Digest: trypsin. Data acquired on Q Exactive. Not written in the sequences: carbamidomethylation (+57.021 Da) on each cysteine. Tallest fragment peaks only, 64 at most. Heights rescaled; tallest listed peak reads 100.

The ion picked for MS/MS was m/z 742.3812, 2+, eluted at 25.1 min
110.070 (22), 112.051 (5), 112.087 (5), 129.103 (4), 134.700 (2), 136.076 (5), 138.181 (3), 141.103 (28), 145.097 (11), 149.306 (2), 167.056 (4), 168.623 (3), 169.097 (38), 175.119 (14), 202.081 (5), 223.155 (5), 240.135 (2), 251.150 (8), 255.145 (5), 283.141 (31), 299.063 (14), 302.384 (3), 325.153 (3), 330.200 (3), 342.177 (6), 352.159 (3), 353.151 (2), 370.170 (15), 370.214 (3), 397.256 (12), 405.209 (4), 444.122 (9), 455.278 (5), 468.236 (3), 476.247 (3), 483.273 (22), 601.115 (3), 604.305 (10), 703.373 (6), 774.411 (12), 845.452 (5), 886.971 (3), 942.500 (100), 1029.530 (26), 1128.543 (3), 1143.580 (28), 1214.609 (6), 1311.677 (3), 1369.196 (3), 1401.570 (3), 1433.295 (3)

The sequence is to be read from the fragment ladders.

The precursor at m/z 742.3812, charge 2+, has a neutral mass of 1482.748 Da.

y ladder, read from the C-terminal end, beginning with water plus a proton (19.018):
y1 175.119: +156.101 = R
y3 405.209: +230.090 = maybe E + T, or M + V; order not shown
y4 476.247: +71.038 = A
y5 604.305: +128.058 = Q
y6 703.373: +99.068 = V
y7 774.411: +71.038 = A
y8 845.452: +71.041 = A
y9 942.500: +97.048 = P
y10 1029.530: +87.030 = S
y11 1143.580: +114.050 = N
y12 1214.609: +71.029 = A
y13 1311.677: +97.068 = P
Final y -> MH+: 172.08 = maybe A + T; order not shown

Together the steps give {172.08}PANSPAAVQA{230.090}R, with each open stretch written as its mass.

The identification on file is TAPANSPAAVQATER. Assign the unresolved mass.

The gap of 172.08 is TA, calculated 172.085.
The gap of 230.090 is TE, calculated 230.090.
Calculated mass 1482.743 Da; observed 1482.748 Da.

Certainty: firm
Explained peaks:
- y1+ +R, 175.119
- y3+ +TE, 405.209
- y4+ +A, 476.247
- y5+ +Q, 604.305
- y6+ +V, 703.373
- y7+ +A, 774.411
- y8+ +A, 845.452
- y9+ +P, 942.500
- y10+ +S, 1029.530
- y11+ +N, 1143.580
- y12+ +A, 1214.609
- y13+ +P, 1311.677
- a2+, 145.097
- int AP-CO, 141.103
- int AP, 169.097
- int NS, 202.081
- int APA, 240.135
- int PAN, 283.141
- int PANS, 370.170
- immonium R-NH3, 112.087